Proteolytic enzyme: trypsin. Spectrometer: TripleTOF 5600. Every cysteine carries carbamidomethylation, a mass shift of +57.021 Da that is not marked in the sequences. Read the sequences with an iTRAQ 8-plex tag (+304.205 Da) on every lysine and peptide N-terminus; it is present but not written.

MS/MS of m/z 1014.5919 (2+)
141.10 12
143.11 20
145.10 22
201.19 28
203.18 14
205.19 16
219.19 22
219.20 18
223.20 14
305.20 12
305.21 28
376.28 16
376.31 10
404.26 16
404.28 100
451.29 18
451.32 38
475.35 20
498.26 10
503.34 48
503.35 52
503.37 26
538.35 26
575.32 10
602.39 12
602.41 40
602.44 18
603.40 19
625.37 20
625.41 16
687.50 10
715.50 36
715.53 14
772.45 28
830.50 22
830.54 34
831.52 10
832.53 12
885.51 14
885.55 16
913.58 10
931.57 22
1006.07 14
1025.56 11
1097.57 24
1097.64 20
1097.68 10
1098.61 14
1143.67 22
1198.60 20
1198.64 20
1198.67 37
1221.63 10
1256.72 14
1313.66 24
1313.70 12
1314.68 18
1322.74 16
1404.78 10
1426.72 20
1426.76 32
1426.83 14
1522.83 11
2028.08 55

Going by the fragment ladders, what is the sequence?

Precursor at m/z 1014.5919 and 2+, hence neutral mass 2027.169 Da.

y ions, from the C-terminus, starting at water plus a proton (19.018):
y1 451.32: +432.30 = K(+304.21)
y2 538.35: +87.03 = S
y3 625.37: +87.02 = S
y4 772.45: +147.08 = F
y5 885.55: +113.10 = L/I
y 1198.67: +313.12 = an unassigned stretch
y 1313.70: +115.03 = D
MH+ - last y ion: 714.48 = an unassigned stretch

The b series goes from the N-terminus, and its starting value is a proton (1.007):
b1 404.28: +403.27 = V with the terminal +304.21
b2 503.35: +99.07 = V
b3 602.41: +99.06 = V
b4 715.50: +113.09 = L/I
b5 830.54: +115.04 = D
b6 931.57: +101.03 = T
b 1143.67: +212.10 = an unassigned stretch

Combined: VVVLDT[212.10]LFSSK. These steps give only the mass of each gap. L = Leu or Ile.

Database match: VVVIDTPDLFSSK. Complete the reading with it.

PD weighs 212.080, for the gap of 212.10.
Total: 2027.176 Da calculated, 2027.169 Da from the precursor.

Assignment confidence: 99%
Assignments: b1 at 404.28, b2 at 503.35, b3 at 602.41, y1 at 451.32, y8 at 1198.67, b4 at 715.50, b5 at 830.54, y10 at 1426.76, whole tag at 305.21, y4 at 772.45, y2 at 538.35, b6 at 931.57, b8 at 1143.67, a2 at 475.35, y3 at 625.37, a1 at 376.28, y5 at 885.55, p-NH3++ at 1006.07, b9 at 1256.72, y9 at 1313.70, b6-H2O at 913.58, a4 at 687.50